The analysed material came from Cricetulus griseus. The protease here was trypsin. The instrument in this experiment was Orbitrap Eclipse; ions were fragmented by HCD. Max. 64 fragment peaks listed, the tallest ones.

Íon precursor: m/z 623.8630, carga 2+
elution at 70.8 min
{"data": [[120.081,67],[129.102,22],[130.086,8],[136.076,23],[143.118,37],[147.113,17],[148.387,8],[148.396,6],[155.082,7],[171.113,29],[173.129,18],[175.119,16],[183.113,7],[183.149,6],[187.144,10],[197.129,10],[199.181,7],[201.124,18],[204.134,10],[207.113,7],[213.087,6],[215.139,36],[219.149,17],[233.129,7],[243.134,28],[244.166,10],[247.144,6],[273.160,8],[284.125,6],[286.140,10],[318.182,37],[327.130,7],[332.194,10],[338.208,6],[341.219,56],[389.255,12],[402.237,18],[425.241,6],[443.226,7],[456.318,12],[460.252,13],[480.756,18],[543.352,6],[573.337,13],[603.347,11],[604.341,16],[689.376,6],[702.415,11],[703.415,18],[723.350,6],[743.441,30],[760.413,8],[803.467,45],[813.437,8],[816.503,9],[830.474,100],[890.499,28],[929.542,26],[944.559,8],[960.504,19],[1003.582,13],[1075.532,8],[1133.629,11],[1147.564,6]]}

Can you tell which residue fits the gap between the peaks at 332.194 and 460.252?
With a residue mass of 128.059, glutamine (Q) matches the gap of 128.058.

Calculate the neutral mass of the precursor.
Multiplying (m/z − 1.00728) by 2 gives a neutral mass of 1245.711 Da.

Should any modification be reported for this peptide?
Negative.

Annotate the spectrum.
m/z 120.081: imm(F)
m/z 129.102: y1-H2O+
m/z 130.086: y1-NH3+
m/z 143.118: a2+
m/z 147.113: y1+
m/z 171.113: b2+
m/z 204.134: y2+
m/z 318.182: b3+
m/z 332.194: y3+
m/z 443.226: y4-NH3+
m/z 460.252: y4+
m/z 573.337: y5+
m/z 743.441: y7+
m/z 830.474: y8+
m/z 929.542: y9+
m/z 1133.629: y11+

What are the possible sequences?
1. LGFVSGLIQQGK | confident

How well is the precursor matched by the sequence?
The expected m/z is 623.8613, making the error +2.7 ppm.

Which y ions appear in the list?
y1, y2, y3, y4, y5, y7, y8, y9 and y11.

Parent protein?
V-type proton ATPase subunit a (Atp6v0a2, A0A8C2M7R2), residues 173 to 184; the same sequence is also encoded elsewhere (other genes: 1).

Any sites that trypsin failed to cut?
None were missed.